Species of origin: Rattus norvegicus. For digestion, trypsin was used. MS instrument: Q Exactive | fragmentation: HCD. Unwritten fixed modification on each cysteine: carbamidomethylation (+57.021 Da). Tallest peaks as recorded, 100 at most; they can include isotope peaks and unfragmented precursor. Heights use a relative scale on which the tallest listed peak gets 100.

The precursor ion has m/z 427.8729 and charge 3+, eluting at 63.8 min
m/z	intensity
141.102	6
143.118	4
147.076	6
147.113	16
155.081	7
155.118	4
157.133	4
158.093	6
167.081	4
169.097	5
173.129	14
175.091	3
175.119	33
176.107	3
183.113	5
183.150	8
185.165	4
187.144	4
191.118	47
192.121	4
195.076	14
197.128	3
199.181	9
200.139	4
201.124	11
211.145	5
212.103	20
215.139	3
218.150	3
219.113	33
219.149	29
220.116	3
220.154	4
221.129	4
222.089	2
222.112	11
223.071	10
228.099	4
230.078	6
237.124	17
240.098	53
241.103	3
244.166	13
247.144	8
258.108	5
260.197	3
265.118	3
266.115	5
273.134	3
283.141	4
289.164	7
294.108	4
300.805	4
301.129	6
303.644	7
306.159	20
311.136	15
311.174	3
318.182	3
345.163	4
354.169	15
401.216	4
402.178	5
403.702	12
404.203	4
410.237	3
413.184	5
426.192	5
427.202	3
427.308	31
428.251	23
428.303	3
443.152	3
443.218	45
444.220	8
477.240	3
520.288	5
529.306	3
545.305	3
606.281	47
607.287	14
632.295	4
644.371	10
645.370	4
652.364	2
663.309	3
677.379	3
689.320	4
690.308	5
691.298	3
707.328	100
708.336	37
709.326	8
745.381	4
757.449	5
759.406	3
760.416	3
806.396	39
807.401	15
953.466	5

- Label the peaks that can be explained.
  158.093 → y1-NH3
173.129 → int(VT-CO)
175.119 → y1
183.113 → int(VT-H2O)
191.118 → int(AF-CO)
192.121 → int(AF-CO) 13C
201.124 → int(VT)
219.113 → int(AF)
219.149 → int(FV-CO)
220.116 → int(AF) 13C
220.154 → int(FV-CO) 13C
222.112 → y3^2
237.124 → int(TY-CO)
240.098 → b2-H2O
241.103 → b2-H2O 13C
247.144 → int(FV)
258.108 → b2
265.118 → int(TY)
273.134 → int(YH-CO)
301.129 → int(YH)
303.644 → y4^2
306.159 → y2
311.136 → b3-H2O
318.182 → int(AFV)
345.163 → y5-H2O^2
354.169 → y5^2
402.178 → int(TYH)
403.702 → y6^2
404.203 → y6^2 13C
426.192 → y3-NH3
443.218 → y3
444.220 → y3 13C
477.240 → y7^2
606.281 → y4
607.287 → y4 13C
689.320 → y5-H2O
690.308 → y5-NH3
707.328 → y5
708.336 → y5 13C
806.396 → y6
807.401 → y6 13C
953.466 → y7

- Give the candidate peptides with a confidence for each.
  EQAFVTYHMR
Confidence: 99%